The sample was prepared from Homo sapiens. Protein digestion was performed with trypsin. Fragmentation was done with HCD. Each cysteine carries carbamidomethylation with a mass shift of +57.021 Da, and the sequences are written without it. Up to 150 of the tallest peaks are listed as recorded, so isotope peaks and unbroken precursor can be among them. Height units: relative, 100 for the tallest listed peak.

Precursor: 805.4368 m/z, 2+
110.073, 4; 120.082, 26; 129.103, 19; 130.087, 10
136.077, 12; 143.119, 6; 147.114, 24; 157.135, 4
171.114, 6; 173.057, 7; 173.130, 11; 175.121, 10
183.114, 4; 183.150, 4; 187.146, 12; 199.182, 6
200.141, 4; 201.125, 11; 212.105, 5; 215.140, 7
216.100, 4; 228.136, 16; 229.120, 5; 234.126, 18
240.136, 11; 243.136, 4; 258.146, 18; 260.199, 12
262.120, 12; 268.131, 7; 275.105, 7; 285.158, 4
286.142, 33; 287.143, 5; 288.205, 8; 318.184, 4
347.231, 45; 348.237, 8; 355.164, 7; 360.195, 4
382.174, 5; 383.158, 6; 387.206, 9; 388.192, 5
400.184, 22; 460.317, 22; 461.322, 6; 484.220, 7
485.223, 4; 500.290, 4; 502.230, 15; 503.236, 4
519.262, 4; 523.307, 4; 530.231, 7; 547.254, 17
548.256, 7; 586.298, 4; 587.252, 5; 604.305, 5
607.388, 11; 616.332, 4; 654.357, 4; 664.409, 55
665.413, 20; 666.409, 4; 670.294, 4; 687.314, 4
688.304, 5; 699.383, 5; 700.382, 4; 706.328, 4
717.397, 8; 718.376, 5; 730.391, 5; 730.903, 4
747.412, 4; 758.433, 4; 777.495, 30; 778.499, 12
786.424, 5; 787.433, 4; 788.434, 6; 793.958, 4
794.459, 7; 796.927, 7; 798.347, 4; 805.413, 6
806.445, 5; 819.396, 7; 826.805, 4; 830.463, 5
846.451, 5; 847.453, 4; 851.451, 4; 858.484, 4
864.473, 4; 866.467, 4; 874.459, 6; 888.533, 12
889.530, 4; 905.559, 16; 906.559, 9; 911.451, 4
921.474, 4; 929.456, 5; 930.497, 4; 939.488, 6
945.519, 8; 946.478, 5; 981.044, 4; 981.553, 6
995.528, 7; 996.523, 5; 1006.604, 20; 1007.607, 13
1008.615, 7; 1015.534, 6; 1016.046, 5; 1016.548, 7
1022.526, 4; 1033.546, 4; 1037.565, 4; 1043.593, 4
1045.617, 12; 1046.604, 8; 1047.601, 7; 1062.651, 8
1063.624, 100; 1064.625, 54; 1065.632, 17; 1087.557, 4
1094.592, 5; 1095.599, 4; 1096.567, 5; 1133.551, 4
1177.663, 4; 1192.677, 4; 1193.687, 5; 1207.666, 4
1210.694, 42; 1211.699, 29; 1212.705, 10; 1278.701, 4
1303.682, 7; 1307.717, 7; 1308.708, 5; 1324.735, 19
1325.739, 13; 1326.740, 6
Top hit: DGLNFGTQIGFISIK
Confidence in the match: 0.99
Competing matches: nothing close
Molecular formula: C74H116N18O22
Intensity explained: 68%
Protein: Purine nucleoside phosphorylase LACC1 (LACC1, Q8IV20)
Position in protein: 415-429
Measured neutral mass: 1608.859 Da
Order not shown by the fragments: D1-G2
Labelled peaks: 120.082 is immonium F; 129.103 is y1-H2O; 130.087 is y1-NH3; 143.119 is int. GL-CO; 147.114 is y1; 171.114 is int. GL; 173.057 is b2; 173.130 is int. IS-CO; 183.114 is int. IS-H2O; 200.141 is int. LN-CO; 201.125 is int. IS; 228.136 is int. LN; 234.126 is int. NF-CO; 258.146 is a3; 260.199 is y2; 262.120 is int. NF; 268.131 is b3-H2O; 285.158 is int. GLN; 286.142 is b3; 287.143 is b3 iso1; 318.184 is int. IGF; 347.231 is y3; 348.237 is y3 iso1; 382.174 is b4-H2O; 383.158 is b4-NH3; 400.184 is b4; 460.317 is y4; 461.322 is y4 iso1; 519.262 is a5; 523.307 is y10-H2O^2; 530.231 is b5-NH3; 547.254 is b5; 548.256 is b5 iso1; 587.252 is b6-NH3; 607.388 is y5; 654.357 is y12-NH3^2; 664.409 is y6; 665.413 is y6 iso1; 687.314 is b7-H2O; 688.304 is b7-NH3; 777.495 is y7; 778.499 is y7 iso1; 796.927 is p-NH3^2; 888.533 is y8-NH3; 889.530 is y8-NH3 iso1; 905.559 is y8; 906.559 is y8 iso1; 946.478 is b9; 1006.604 is y9; 1007.607 is y9 iso1; 1008.615 is y9 iso2; 1045.617 is y10-H2O; 1046.604 is y10-NH3; 1047.601 is y10-NH3 iso1; 1063.624 is y10; 1064.625 is y10 iso1; 1065.632 is y10 iso2; 1192.677 is y11-H2O; 1193.687 is y11-H2O iso1; 1210.694 is y11; 1211.699 is y11 iso1; 1212.705 is y11 iso2; 1307.717 is y12-NH3; 1324.735 is y12; 1325.739 is y12 iso1; 1326.740 is y12 iso2